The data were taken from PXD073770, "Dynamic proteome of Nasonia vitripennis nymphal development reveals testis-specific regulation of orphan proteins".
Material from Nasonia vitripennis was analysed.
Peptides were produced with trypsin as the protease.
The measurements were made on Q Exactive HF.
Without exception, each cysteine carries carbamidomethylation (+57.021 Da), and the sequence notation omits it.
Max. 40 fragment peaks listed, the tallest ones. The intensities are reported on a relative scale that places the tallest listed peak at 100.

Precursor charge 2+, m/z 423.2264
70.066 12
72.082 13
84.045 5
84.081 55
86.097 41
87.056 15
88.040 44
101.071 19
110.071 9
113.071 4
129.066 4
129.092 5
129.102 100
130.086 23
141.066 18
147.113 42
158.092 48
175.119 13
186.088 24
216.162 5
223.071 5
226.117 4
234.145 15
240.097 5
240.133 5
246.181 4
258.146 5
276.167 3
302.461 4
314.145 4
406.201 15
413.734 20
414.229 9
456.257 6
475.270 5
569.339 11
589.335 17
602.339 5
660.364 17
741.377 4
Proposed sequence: NAANQLSK - good
Elemental formula: C34H60N12O13
Error: -2.4 ppm
Intensity explained: 66%
Bonds covered: 4 of 7
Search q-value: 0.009
Residues the ladder does not order: N1-A2, N4-L6
Assignments:
y1 147.113
y2 234.145
y5 589.335
y6 660.364
b2 186.088
y1-H2O 129.102
y1-NH3 130.086
b3-NH3 240.097
a1 87.056
a2 158.092
prec-H2O²⁺ 414.229
ANQ internal 314.145
immonium Q-NH3 84.045
immonium K-NH3 84.081
immonium L/I 86.097
immonium Q 101.071